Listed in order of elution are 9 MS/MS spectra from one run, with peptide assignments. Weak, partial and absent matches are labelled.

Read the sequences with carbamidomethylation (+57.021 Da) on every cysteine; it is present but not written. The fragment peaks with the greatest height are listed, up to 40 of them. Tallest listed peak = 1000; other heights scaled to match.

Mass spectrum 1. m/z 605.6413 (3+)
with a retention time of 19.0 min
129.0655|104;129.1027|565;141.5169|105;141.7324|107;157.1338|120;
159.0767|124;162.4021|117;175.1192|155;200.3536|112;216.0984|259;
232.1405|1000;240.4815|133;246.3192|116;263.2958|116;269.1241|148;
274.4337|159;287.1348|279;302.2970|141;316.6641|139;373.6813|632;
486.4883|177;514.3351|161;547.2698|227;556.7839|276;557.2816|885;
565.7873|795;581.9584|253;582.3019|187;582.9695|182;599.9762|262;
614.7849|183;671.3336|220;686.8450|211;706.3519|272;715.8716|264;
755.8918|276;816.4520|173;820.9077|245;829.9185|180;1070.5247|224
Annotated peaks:
b2 159.0767
y1 175.1192
int. SQ 216.0984
y2 232.1405
b3-H2O 269.1241
b3 287.1348
y6^2 373.6813
y9-H2O^2 556.7839
y9^2 565.7873
y10-NH3^2 614.7849
y11-NH3^2 671.3336
y12-H2O^2 706.3519
y13-H2O^2 755.8918
b15^2 820.9077
Proposed peptide: ASQVAIDIRDNERN(+0.98)GR (0.90)
Molecular formula: C72H123N27O28
Calculated mass: 1813.9031 Da
Intensity explained: 47%
Order not shown by the fragments: A1-S2, V4-D7, I8-D10, N11-N14

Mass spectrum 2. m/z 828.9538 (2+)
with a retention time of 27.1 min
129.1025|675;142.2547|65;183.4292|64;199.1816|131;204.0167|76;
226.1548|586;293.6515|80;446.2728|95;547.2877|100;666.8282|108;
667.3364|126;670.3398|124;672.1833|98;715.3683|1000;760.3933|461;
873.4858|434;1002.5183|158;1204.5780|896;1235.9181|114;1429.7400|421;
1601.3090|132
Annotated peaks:
a2 199.1816
int. PK 226.1548
y4 446.2728
int. PKSDEI 670.3398
y13^2 715.3683
y7 760.3933
y8 873.4858
y9 1002.5183
y11 1204.5780
y13 1429.7400
Proposed peptide: ILPKSDEIGEQALSR with an M+1 precursor (0.99)
Molecular formula: C71H122N20O25
Calculated mass: 1654.8890 Da
Intensity explained: 72%
Order not shown by the fragments: P3-K4, S5-D6, G9-Q11, A12-R15

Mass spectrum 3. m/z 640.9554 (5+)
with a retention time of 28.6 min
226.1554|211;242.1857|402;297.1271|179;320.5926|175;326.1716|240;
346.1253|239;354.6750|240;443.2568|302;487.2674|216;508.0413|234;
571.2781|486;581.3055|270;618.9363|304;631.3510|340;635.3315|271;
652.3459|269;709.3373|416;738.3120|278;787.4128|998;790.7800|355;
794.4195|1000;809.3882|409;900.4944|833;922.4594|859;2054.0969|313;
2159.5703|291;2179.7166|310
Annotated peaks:
b2 242.1857
int. PID 326.1716
int. SEE 346.1253
y5^2 354.6750
y4 571.2781
y13^2 787.4128
y6 809.3882
y7 922.4594
Proposed peptide: LKMSEELSGGKLKPKPIDVQVITHHMQR with an M+1 precursor (0.60)

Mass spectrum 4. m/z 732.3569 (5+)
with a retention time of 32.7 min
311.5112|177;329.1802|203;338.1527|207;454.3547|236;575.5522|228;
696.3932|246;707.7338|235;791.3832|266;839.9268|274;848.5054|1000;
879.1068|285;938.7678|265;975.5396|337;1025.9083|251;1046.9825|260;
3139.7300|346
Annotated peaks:
int. TGGL 329.1802
y12^2 696.3932
y15^2 839.9268
y7 848.5054
Proposed peptide: TTGGLSVGGLYVSDKEGN(+0.98)DQDGDGTEQKPFKTSLR (0.25); or TTGGLSVGGLYVSDKEGNDQDGDGTEQKPFKTSLR with an M+1 precursor (0.20); or TTGGLSVGGLYVSDKEGNDQ(+0.98)DGDGTEQKPFKTSLR (0.10)
The extra dalton could be deamidation or an isotope peak.

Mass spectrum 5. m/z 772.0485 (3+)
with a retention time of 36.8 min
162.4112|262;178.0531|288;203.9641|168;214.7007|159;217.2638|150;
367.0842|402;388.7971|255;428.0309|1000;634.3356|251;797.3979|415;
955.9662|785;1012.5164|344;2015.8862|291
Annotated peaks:
y6 634.3356
y7 797.3979
y17^2 955.9662
y18^2 1012.5164
Proposed peptide: TGMLSDVDRLDNAKYAVSMAR with an M+1 precursor (0.60)

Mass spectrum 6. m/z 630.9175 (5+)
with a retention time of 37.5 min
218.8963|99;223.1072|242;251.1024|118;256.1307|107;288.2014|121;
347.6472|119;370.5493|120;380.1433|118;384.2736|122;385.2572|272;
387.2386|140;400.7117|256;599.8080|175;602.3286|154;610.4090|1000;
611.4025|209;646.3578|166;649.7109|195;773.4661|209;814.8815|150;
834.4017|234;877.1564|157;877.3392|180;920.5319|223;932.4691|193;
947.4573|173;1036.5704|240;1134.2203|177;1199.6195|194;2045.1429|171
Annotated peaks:
y2 288.2014
y3 385.2572
y6^2 387.2386
y9^2 599.8080
y5 610.4090
y6 773.4661
y7 920.5319
Proposed peptide: LSSVAPPSGRHPAMLMCSAYDFYPKPIR with an M+2 precursor (0.60)

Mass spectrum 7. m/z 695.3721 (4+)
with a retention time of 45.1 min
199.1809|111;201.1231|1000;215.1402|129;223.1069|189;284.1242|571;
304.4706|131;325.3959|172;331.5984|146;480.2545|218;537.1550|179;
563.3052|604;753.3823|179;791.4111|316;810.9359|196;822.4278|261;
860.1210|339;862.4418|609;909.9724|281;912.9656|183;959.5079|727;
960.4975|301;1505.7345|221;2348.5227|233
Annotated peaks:
b2 201.1231
int. PAD 284.1242
y9^2 480.2545
y5 563.3052
y7 791.4111
y8 862.4418
b16^2 909.9724
y9 959.5079
Proposed peptide: SLLSSYENKLVREEVAPADISSLEK with an M+1 precursor (0.60)

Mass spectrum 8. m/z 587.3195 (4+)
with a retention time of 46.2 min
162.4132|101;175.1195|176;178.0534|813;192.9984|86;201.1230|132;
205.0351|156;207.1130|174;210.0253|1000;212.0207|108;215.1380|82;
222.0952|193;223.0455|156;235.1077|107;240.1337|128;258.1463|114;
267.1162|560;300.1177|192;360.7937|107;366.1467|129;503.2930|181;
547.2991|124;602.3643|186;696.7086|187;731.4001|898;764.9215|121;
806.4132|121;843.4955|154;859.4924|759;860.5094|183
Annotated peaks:
y1 175.1195
b3-H2O 240.1337
b3 258.1463
y4 503.2930
y5 602.3643
y18^3 696.7086
y6 731.4001
y7 859.4924
Proposed peptide: SGLEGEKIETDTLLKEVSQLR with an M+1 precursor (0.90)
Molecular formula: C100H173N27O37
Calculated mass: 2344.2486 Da
Intensity explained: 35%
Species: Salmo salar
Order not shown by the fragments: S1-L3, E4-L14, S18-L20

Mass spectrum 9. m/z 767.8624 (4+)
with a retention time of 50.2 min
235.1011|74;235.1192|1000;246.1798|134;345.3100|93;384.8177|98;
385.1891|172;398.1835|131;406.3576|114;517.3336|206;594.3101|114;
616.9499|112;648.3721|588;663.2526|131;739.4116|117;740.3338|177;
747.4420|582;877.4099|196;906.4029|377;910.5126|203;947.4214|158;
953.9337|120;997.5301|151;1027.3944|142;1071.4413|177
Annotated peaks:
b2 235.1192
y2 246.1798
b3 398.1835
y5 517.3336
b5-H2O 594.3101
y6 648.3721
y7 747.4420
b14^2 877.4099
y8 910.5126
b16-H2O^2 947.4214
y9 997.5301
b18-NH3^2 1071.4413
Proposed peptide: PHYLTFDGERFDFQGTCSYVMATVVK (0.90)
Molecular formula: C139H202N34O41S2
Calculated mass: 3067.4208 Da
Intensity explained: 68%
Order not shown by the fragments: P1-H2, L4-Q14, G15-C17, A22-V24, V25-K26

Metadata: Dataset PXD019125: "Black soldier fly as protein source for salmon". Organism of origin: Salmo salar. The study tested how diets with graded levels of black soldier fly larvae meal or paste, replacing part of the protein of a fishmeal and plant protein control diet, affect gut health, immune response and the skin mucus proteome of pre-smolt Atlantic salmon. Seven diets (two controls, three larvae meal levels, two larvae paste levels) were fed to triplicate tanks for seven weeks, and skin mucus from three fish per diet was analysed by label-free proteomics. Skin mucus soluble protein (20 µg in PBS, pH 8 with ammonium bicarbonate) digested with trypsin overnight; nanoLC (Ultimate 3000) coupled to Q Exactive LC-MS/MS; MaxQuant label-free (MaxLFQ) quantification against salmon proteome. Proteins were proteolysed with trypsin. Acquired on Q Exactive with HCD.